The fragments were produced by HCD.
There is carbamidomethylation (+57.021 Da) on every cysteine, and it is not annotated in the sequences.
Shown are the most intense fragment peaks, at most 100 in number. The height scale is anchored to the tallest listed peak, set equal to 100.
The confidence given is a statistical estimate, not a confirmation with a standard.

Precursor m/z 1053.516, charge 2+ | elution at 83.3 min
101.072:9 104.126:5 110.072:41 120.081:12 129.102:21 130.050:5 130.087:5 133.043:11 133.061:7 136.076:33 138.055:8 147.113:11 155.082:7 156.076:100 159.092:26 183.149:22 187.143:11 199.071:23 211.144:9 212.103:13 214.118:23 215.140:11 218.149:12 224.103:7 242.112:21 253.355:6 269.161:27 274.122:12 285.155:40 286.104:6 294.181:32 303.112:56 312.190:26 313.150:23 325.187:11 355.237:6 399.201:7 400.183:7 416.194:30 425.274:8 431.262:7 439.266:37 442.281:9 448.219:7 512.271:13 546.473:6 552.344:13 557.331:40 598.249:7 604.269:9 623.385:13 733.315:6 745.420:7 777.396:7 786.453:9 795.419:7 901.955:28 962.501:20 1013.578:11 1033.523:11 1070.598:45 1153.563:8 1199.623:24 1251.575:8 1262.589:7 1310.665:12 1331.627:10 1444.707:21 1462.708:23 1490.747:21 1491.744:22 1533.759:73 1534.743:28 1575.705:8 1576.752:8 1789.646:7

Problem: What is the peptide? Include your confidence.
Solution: DTSPGSAYQEGGGLYALGLIH
Probability correct: 0.99
Could also be: none close

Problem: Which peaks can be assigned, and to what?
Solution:
y1+	156.076
y2+	269.161
y4+	439.266
y5+	552.344
y6+	623.385
y7+	786.453
y10+	1013.578
y11+	1070.598
y12+	1199.623
y14+	1490.747
y18++	901.955
y13-NH3+	1310.665
b2-H2O+	199.071
b3-H2O+	286.104
b7-H2O+	598.249
internal-SPG-H2O	224.103
internal-SPG	242.112
internal-GGGL	285.155
internal-PGSA	313.150
internal-PGSAYQ	604.269
immonium Q	101.072
immonium H	110.072
immonium Y	136.076
y14+ isotope	1491.744

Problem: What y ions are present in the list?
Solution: y1, y2, y4, y5, y6, y7, y10, y11, y12, y14 and y18.

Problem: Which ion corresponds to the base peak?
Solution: m/z 156.076, ion y1+, the last residue (H), charge 1+.